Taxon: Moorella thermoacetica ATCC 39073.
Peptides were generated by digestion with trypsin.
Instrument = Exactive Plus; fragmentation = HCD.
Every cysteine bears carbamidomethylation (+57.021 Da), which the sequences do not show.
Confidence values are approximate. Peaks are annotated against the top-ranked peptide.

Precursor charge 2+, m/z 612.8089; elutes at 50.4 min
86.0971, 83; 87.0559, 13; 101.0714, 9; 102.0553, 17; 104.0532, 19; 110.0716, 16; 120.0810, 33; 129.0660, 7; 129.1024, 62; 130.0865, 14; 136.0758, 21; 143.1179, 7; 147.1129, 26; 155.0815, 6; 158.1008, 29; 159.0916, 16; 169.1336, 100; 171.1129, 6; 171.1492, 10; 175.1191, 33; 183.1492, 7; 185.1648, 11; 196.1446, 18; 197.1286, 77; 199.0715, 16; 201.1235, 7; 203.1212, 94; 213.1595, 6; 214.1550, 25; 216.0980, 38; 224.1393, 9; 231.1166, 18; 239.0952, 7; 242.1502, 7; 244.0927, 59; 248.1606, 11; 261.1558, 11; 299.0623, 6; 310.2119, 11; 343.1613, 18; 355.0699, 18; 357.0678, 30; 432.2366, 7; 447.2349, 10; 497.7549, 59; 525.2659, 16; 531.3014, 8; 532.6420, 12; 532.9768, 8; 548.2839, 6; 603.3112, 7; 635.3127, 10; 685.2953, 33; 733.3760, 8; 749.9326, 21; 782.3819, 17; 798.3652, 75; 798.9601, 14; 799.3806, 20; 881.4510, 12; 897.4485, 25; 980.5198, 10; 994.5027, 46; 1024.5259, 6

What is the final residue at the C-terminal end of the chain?
Lysine, symbol K.

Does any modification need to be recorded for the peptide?
Negative.

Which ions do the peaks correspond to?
{"a2": 203.1212, "imm(L/I)": 86.0971, "y1-H2O": 129.1024, "y9++": 497.7549, "y9": 994.5027, "imm(F)": 120.0810, "y6": 685.2953, "y1": 147.1129, "y8": 897.4485, "imm(M)": 104.0532, "b2": 231.1166, "y5": 525.2659, "y1-NH3": 130.0865, "int(PVL)": 310.2119}

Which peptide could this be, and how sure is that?
- MVPVLCGSSFK, 99%